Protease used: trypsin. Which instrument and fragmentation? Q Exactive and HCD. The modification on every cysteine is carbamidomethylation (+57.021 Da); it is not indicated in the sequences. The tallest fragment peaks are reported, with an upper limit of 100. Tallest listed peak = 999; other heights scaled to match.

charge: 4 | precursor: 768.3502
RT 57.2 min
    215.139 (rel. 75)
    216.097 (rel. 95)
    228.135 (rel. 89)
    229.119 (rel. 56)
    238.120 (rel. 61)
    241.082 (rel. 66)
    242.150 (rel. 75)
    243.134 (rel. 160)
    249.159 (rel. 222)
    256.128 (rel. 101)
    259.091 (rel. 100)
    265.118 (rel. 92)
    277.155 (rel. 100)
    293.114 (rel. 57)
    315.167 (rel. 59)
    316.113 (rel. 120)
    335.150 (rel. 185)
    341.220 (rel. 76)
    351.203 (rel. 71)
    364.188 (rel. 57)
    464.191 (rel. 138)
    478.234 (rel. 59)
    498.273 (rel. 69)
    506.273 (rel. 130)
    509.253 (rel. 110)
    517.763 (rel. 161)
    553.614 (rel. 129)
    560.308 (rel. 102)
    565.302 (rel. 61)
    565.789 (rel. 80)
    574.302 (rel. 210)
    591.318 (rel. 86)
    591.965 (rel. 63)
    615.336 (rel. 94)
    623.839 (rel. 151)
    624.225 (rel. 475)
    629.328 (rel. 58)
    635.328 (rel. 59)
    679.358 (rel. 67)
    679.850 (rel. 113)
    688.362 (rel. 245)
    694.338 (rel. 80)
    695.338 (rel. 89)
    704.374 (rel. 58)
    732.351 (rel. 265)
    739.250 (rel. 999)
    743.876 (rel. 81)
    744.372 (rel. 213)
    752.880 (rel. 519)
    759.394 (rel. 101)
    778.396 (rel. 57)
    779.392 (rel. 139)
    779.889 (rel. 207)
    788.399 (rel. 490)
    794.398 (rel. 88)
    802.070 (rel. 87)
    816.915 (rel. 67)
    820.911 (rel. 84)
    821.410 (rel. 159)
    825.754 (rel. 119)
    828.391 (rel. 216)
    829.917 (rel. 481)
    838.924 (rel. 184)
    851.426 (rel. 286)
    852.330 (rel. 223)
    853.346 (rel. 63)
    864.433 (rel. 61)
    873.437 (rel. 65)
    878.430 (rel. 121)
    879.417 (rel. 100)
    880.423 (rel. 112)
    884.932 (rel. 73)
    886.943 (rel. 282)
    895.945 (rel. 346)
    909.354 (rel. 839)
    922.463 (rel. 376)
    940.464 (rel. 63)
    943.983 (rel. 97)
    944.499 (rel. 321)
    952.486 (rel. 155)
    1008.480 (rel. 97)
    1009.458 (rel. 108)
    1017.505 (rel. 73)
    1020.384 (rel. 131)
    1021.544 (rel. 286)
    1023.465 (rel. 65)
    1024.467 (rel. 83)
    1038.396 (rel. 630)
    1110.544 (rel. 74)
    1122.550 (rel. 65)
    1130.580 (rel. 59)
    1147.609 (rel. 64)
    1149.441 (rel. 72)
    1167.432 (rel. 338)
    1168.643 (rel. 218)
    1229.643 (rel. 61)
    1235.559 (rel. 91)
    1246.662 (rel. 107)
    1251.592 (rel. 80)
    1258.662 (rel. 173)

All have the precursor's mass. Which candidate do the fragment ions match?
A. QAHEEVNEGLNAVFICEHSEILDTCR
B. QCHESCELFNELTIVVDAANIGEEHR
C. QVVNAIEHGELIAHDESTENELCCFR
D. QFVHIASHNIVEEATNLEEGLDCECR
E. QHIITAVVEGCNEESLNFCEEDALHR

D = QFVHIASHNIVEEATNLEEGLDCECR. b and y ions matched: 1 for A, 1 for B, 2 for C, 20 for D and 0 for E.

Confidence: 90%
Fragment assignments:
int. LE-28 215.14
int. TN 216.10
int. NI 228.14
int. VE 229.12
int. EE-18 241.08
int. LE 243.13
int. EE 259.09
int. EEG 316.11
y2 335.15
y3 464.19
b9-17^2+ 509.25
b9^2+ 517.76
b10-18^2+ 565.30
b10-17^2+ 565.79
b10^2+ 574.30
b11^2+ 623.84
y4 624.23
b17^3+ 635.33
b6-17 679.36
b12-17^2+ 679.85
b12^2+ 688.36
y5 739.25
b13-18^2+ 743.88
b13-17^2+ 744.37
b13^2+ 752.88
b14-18^2+ 779.39
b14-17^2+ 779.89
b14^2+ 788.40
b15-18^2+ 829.92
b15^2+ 838.92
y6 852.33
b16-18^2+ 886.94
b16^2+ 895.95
y7 909.35
b17-17^2+ 943.98
b17^2+ 952.49
y8-18 1020.38
y8 1038.40
b10-17 1130.58
b10 1147.61
y9-18 1149.44
y9 1167.43
b11-17 1229.64
b11 1246.66